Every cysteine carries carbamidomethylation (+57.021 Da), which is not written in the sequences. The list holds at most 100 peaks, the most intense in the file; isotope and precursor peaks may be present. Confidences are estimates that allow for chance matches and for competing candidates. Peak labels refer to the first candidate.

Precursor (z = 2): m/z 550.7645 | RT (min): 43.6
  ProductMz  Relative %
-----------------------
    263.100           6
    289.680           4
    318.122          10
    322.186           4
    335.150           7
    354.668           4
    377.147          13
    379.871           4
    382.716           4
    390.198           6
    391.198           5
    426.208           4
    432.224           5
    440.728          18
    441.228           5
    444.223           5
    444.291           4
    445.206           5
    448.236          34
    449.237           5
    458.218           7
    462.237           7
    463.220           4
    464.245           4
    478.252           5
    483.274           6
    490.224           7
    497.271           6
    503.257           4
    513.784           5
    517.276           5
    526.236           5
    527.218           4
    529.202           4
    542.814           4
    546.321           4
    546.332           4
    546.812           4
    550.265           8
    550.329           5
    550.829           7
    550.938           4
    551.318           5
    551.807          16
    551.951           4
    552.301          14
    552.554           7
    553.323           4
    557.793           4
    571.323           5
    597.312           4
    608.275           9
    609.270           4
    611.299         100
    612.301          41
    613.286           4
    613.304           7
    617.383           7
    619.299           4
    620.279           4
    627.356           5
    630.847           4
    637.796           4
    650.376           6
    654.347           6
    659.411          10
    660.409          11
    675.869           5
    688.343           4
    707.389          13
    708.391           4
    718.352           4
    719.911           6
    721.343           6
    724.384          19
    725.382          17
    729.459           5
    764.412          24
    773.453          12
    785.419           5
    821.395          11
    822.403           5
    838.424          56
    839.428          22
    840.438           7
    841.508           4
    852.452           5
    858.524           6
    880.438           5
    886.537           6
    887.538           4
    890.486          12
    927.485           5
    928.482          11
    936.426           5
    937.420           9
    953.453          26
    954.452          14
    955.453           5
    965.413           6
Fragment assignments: 335.150 (y2); 448.236 (y3); 611.299 (y4); 724.384 (y5); 838.424 (y6); 953.453 (y7); 263.100 (b2); 377.147 (b3); 318.122 (y2-NH3); 821.395 (y6-NH3); 936.426 (y7-NH3); 391.198 (int(NLY)); 449.237 (y3 isotope); 612.301 (y4 isotope); 613.304 (y4 2nd isotope); 725.382 (y5 isotope); 822.403 (y6-NH3 isotope); 839.428 (y6 isotope); 840.438 (y6 2nd isotope); 954.452 (y7 isotope); 955.453 (y7 2nd isotope)
Peptide candidates:
#1 FDNLYLCR [very high]
Modified residues: only the fixed ones; Formula: C49H73N13O14S; Theoretical neutral mass: 1099.5121 Da; Share of listed intensity explained: 46%; Observed mass: 1099.514 Da; Order not shown by the fragments: C7-R8

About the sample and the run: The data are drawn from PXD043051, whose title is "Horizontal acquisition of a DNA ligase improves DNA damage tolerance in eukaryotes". Source species: Adineta vaga. The sample: material: whole animal soluble protein extract. The proteins were cleaved with trypsin. Instrument = timsTOF Pro.